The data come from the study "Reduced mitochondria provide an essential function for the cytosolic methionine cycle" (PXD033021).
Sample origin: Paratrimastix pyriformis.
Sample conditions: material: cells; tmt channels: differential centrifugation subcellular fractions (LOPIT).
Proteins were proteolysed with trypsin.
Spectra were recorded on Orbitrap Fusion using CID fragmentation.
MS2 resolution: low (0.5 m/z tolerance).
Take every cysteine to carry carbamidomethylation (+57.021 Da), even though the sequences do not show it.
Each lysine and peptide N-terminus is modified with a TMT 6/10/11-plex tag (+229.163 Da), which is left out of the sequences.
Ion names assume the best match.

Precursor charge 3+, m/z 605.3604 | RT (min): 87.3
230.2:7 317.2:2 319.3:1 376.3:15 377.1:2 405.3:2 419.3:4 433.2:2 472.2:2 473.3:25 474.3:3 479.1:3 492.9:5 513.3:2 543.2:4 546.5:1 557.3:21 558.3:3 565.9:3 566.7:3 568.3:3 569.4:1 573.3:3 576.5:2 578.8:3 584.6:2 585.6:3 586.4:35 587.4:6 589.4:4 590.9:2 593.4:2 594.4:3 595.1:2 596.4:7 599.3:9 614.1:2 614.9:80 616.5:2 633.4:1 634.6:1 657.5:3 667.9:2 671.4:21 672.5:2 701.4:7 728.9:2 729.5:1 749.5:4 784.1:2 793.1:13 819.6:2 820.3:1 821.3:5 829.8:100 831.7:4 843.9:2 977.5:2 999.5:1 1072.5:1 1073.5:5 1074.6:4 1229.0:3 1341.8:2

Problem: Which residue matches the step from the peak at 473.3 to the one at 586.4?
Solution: The distance between the peaks is 113.1, which fits the residue mass of leucine or isoleucine (L/I), 113.1.

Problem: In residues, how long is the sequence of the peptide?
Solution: The peptide has 9 residues.

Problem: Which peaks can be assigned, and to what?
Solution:
376.3  y1+
473.3  y2+
586.4  y3+
701.4  y4+
977.5  y6+
667.9  y7++
749.5  y8++
317.2  b1+
419.3  b3++
492.9  b4++
557.3  b5++
614.9  b6++
1341.8  b7+
671.4  b7++
568.3  y3-H2O+
819.6  b3-H2O+
599.3  parent-H2O+++
377.1  y1+ M+1
474.3  y2+ M+1
569.4  y3-H2O+ M+1
587.4  y3+ M+1

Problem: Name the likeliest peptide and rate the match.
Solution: {"SYKFEDLPK": "99%"}

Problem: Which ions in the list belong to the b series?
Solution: b1, b3, b4, b5, b6 and b7.

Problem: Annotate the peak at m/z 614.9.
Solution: For m/z 614.9, the assignment is b6++: the first 6 residues (SYKFED), charge 2+.

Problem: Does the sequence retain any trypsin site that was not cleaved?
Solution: 1; cleavage was missed after K3.

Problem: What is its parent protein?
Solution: S-adenosyl-L-methionine-dependent methyltransferases superfamily protein (PAPYR_4433, A0ABQ8UN05), residues 45 to 53.